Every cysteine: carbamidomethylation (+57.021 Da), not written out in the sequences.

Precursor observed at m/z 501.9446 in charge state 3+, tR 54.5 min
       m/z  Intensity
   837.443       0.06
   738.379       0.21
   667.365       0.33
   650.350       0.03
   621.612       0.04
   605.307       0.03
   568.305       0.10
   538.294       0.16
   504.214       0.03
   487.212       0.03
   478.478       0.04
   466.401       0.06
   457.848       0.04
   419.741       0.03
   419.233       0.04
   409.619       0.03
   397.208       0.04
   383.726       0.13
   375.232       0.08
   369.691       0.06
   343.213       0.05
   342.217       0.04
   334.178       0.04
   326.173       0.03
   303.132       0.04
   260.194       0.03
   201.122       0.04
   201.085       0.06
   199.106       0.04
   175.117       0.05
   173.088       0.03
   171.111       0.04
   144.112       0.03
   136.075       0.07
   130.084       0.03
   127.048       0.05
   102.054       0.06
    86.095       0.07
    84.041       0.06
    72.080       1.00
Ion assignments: y1 +R = 175.117; y3 +TV = 375.232; y4 +Y = 538.294; y5(2+) +E = 334.178; y6 +A = 738.379; y6(2+) = 369.691; y7 +V = 837.443; y7(2+) = 419.233; b3 +K(carb)VA = 342.217; b5 +PE = 568.305; b6 +V = 667.365; b7(2+) +V = 383.726; b6-NH3 = 650.350; a1 = 144.112; internal-VA = 171.111; internal-AE = 201.085; internal-TV = 201.122; internal-VAPE = 397.208; imm(V) = 72.080; imm(E) = 102.054; imm(Y) = 136.075
Peptide call: K(carb)VAPEVVAEYTVR (highly likely, 85%); alternatively (carb)-KVAPEVVAEYTVR (less likely, 5%)
Too few site-determining ions to place the modification firmly.
Molecular formula: C67H110N18O21
Precursor error: +1.8 ppm
Intensity explained: 78%
Bonds covered: 8 of 12
Protein: Fructose-bisphosphate aldolase (L484_013808, W9QQH1)
Stretches of unproven order: K1-A3, P4-E5, T11-V12

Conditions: Sample from Morus alba. The digesting enzyme was trypsin. Instrument used: 6550 iFunnel Q-TOF LC/MS. Fragmentation used: CID.